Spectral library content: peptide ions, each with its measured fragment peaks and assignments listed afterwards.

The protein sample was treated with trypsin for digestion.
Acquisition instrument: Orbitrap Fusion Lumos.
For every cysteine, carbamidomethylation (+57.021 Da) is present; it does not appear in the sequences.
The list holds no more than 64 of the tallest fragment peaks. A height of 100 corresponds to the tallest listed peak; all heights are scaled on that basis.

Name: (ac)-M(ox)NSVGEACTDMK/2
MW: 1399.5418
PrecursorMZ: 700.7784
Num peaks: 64
129.10 2 y1-H2O
147.11 4 y1
156.08 2
157.06 2
162.06 3 a1
174.09 5 internal NS-CO
184.07 3 internal NS-H2O
190.05 60 b1
202.08 9 internal NS
229.16 5
240.10 2 b2-CH4SO
255.15 3
256.13 2
278.15 11 y2
283.14 7 internal NSV-H2O
286.18 3
301.11 5
301.15 4 internal NSV
304.10 17 b2
309.12 2
327.13 3 b3-CH4SO
345.12 2
358.17 2 internal NSVG
363.13 5 a3
373.12 44 b3-H2O
377.11 3 internal CTD
391.13 21 b3
393.18 7 y3
400.18 2
416.18 2
418.14 1 internal GEAC
427.17 3
444.19 3
445.18 5
448.15 3 internal ACTD
454.18 3
456.17 1
472.19 18 b4-H2O
490.20 3 b4
494.23 10 y4
502.25 1
547.22 2 b5
616.20 2
634.21 5
654.26 13 y5
669.38 2
683.35 4
689.26 1
725.30 23 y6
733.28 2
765.25 2
836.32 2 y7-H2O
854.34 9 y7
887.40 2
893.35 3 y8-H2O
895.46 2
911.36 100 y8
1000.48 2
1010.43 29 y9
1097.46 9 y10
1194.48 5 y11-NH3
1211.51 16 y11
1318.53 4
1382.54 1
ID confidence: confident, 99%

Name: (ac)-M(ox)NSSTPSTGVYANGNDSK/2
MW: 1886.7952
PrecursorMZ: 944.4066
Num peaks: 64
156.08 4
157.06 4
162.06 2 a1
174.09 9 internal NS-CO
190.05 50 b1
202.08 18 internal NS
234.15 7 y2
240.10 2 b2-CH4SO
253.09 5
268.13 3
271.10 6
304.10 27 b2
327.13 5 b3-CH4SO
343.16 6 internal PSTG
345.12 3
349.17 4 y3
354.14 4
363.13 13 a3
372.15 9
373.12 9 b3-H2O
391.13 60 b3
414.24 4
442.14 10
442.23 7 internal PSTGV
443.13 2
460.15 11 b4-H2O
463.22 3 y4
520.24 16 y5
526.16 2
543.19 5
544.17 4
561.20 13 b5-H2O
566.29 2
577.30 2
584.29 3
602.31 3
605.29 6 internal PSTGVY
617.25 6 y6-NH3
634.28 25 y6
655.31 9 y13²⁺
676.33 4
688.29 3 y7-NH3
705.32 27 y7
705.83 2 y14²⁺
790.37 3
851.35 6 y8-NH3
868.38 39 y8
961.43 2
967.45 5 y9
1024.47 18 y10
1076.46 8
1108.49 2 y11-NH3
1125.52 12 y11
1212.55 9 y12
1274.57 2
1291.60 7 y13-H2O
1292.58 15 y13-NH3
1309.60 100 y13
1392.63 3
1392.64 2 y14-H2O
1410.65 13 y14
1444.64 4
1461.66 4
1497.69 8 y15
ID confidence: confident, 99%